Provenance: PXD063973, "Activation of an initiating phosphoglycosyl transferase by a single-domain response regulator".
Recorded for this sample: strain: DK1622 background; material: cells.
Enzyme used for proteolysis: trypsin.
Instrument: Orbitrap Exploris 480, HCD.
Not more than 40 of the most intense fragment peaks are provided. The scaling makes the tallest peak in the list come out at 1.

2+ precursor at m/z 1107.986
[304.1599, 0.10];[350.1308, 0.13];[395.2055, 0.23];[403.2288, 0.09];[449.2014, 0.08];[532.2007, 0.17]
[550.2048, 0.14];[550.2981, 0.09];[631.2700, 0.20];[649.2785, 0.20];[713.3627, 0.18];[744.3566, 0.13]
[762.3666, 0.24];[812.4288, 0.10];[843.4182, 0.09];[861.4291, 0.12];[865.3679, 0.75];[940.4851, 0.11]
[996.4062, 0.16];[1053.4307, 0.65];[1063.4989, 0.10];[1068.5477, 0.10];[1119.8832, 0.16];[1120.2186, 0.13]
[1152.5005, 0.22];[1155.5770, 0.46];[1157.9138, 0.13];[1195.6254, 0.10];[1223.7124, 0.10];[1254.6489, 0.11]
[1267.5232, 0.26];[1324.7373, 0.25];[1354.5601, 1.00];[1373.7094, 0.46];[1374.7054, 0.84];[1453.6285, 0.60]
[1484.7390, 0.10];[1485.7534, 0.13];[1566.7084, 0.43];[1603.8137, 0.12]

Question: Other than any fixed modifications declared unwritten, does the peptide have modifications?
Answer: No modifications to list.

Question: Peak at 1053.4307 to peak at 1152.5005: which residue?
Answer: Delta = 99.0698; match: valine (V) (residue mass 99.0684).

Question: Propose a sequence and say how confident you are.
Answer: EASFDVLVSDVGMPEEDGYR (high, 90%)

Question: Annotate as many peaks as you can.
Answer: 395.2055 -> y3, 865.3679 -> y7, 996.4062 -> y8, 1053.4307 -> y9, 1152.5005 -> y10, 1267.5232 -> y11, 1354.5601 -> y12, 1453.6285 -> y13, 1566.7084 -> y14, 649.2785 -> b6, 762.3666 -> b7, 861.4291 -> b8, 1063.4989 -> b10, 532.2007 -> b5-H2O, 631.2700 -> b6-H2O, 744.3566 -> b7-H2O, 843.4182 -> b8-H2O, 449.2014 -> internal SFDV